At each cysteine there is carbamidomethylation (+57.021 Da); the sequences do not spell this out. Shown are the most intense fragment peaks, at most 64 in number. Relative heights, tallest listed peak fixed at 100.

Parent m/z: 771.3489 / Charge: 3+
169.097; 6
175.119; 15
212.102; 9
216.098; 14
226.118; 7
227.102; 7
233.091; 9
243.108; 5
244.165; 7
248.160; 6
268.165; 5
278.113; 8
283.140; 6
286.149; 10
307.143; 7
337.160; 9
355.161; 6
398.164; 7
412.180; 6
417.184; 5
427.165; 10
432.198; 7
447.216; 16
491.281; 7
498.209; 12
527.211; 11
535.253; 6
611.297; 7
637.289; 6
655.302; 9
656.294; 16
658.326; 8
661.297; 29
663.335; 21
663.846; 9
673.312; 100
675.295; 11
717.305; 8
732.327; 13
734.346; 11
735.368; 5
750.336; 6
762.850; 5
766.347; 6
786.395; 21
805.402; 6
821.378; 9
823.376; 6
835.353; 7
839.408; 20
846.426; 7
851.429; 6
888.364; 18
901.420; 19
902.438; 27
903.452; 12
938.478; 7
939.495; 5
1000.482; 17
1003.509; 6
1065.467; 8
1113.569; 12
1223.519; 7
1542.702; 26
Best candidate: YNPSTSGATDNGFVDIPEGNEK (90%)
Modified residues: none
Chemical formula: C98H146N26O39
Matched intensity: 30%
Protein: Peptidase C1A papain C-terminal domain-containing protein (g.39056, A0A1B6FI67)
Protein positions: 5-26
Observed mass: 2311.025 Da
Order not shown by the fragments: Y1-N2, P3-F13, P17-E18, G19-K22
Fragment assignments: int(SGA) 216.098, b2+ 278.113, y6++ 337.160, int(PEGN) 398.164, y4+ 447.216, y6-H2O+ 655.302, y6+ 673.312, y7+ 786.395, y8+ 901.420, y9+ 1000.482

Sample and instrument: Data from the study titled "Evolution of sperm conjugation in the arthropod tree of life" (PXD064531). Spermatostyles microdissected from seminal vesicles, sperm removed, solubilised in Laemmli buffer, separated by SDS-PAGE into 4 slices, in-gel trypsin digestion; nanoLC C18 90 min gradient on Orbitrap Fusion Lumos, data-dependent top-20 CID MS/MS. Proteins were subjected to digestion with trypsin. Run on Orbitrap Fusion Lumos.